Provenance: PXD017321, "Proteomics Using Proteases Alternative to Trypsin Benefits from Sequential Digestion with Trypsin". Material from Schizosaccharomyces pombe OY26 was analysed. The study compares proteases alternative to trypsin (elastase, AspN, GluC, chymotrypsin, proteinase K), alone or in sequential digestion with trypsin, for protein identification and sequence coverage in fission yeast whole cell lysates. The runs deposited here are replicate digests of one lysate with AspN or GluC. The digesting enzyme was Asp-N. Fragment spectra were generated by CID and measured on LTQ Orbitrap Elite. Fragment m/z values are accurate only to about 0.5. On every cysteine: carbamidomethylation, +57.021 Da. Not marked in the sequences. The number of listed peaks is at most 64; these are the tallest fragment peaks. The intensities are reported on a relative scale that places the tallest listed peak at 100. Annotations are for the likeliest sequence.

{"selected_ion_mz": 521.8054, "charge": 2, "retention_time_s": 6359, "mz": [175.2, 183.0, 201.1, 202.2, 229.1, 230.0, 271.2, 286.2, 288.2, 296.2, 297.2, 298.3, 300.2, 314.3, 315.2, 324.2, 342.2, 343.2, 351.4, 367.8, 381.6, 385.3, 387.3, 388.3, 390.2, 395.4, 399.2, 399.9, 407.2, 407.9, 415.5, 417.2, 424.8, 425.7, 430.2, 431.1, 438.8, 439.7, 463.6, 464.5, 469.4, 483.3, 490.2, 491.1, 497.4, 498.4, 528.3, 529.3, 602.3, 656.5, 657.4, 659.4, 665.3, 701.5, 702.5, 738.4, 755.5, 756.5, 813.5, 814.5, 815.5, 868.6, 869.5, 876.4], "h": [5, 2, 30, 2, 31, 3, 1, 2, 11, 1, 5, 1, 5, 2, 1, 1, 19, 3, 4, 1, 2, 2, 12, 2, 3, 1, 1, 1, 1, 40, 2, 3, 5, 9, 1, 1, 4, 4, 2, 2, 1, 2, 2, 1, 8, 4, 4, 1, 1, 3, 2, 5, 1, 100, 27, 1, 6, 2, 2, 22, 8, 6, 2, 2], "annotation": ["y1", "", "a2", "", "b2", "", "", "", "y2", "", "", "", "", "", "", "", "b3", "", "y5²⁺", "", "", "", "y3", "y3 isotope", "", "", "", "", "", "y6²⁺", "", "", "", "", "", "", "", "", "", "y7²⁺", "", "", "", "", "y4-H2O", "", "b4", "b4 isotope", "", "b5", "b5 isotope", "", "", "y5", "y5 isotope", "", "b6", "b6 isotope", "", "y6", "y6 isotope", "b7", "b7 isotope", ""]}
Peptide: DLIWQVIR (very strong, 99%)
Chemical formula: C49H79N13O12; Share of listed intensity explained: 79%; Backbone bonds with an ion: 7 of 7; From protein: Large ribosomal subunit protein eL28 (rpl44, O14069); Taxon: Schizosaccharomyces pombe; Measured neutral mass: 1041.596 Da; Residues whose order the peaks leave open: none